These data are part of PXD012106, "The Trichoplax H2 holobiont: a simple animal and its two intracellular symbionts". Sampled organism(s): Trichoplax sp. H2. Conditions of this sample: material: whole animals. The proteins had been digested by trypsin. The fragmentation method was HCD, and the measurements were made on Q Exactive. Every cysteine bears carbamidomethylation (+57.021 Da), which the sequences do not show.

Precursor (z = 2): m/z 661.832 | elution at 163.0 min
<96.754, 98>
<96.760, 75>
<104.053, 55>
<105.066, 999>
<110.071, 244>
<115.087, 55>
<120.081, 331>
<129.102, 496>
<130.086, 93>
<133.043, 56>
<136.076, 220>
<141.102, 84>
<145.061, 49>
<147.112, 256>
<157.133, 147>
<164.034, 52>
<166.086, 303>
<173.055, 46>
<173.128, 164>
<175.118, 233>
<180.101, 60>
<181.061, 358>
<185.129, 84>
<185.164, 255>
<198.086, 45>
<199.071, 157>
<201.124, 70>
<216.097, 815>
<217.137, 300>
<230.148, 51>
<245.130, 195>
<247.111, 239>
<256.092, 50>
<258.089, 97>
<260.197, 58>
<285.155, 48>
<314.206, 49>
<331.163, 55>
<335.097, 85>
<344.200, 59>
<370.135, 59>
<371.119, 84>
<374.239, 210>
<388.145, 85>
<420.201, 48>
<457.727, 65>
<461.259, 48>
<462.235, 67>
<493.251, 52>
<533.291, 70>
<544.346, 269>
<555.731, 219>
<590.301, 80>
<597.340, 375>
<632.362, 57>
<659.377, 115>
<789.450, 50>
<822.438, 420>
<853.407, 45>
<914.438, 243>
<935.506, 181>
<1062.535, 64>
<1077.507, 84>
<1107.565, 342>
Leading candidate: SQGDIYDGINIK (prob. 0.99)
Mods: none
Monoisotopic mass: 1321.6514 Da
Matched intensity: 38%
Cleavages seen: 8 of 11
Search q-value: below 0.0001
Order not shown by the fragments: S1-Q2, G3-D4, G8-I9
Peak labels:
- y1, 147.112
- y2, 260.197
- y3, 374.239
- y5, 544.346
- y6, 659.377
- y7, 822.438
- y8, 935.506
- y10, 1107.565
- b2, 216.097
- b4, 388.145
- y1-18, 129.102
- y1-17, 130.086
- b2-18, 198.086
- b2-17, 199.071
- b3-17, 256.092
- b4-18, 370.135
- b4-17, 371.119
- GIN internal, 285.155
- imm Y, 136.076